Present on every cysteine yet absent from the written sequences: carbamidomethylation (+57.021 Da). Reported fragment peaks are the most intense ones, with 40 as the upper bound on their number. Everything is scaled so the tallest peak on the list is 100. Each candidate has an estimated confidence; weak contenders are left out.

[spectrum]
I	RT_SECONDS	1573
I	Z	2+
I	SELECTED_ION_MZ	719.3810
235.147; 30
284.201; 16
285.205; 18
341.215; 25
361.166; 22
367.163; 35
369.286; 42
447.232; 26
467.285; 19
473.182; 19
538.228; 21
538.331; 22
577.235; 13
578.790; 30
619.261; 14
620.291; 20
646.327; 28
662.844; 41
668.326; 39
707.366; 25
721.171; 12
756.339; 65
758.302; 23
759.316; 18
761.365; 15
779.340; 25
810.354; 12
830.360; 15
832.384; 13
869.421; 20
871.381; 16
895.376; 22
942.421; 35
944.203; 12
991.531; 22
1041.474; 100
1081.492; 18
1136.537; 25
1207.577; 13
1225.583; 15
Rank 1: LVAIGDIHGDYHK
Confidence in the match: near certain
Elemental formula: C65H100N18O19
Calculated mass: 1436.7412 Da
Bonds covered: 8 of 12
Protein: Calcineurin-like phosphoesterase domain-containing protein (CHLRE_17g718800v5, A0A2K3CQ45)
Position in protein: 62-74
Residues whose order the peaks leave open: G5-D6, H8-D10, Y11-H12
Assigned peaks:
b_3	284.201
y_3	447.232
b_12²⁺	646.327
y_12²⁺	662.844
y_6	756.339
y_7	869.421
b_10	991.531
y_9	1041.474
y_10-H2O	1136.537
y_11-H2O	1207.577
y_11	1225.583

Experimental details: Proteins were digested with trypsin. Mass spectrometer used: Q Exactive.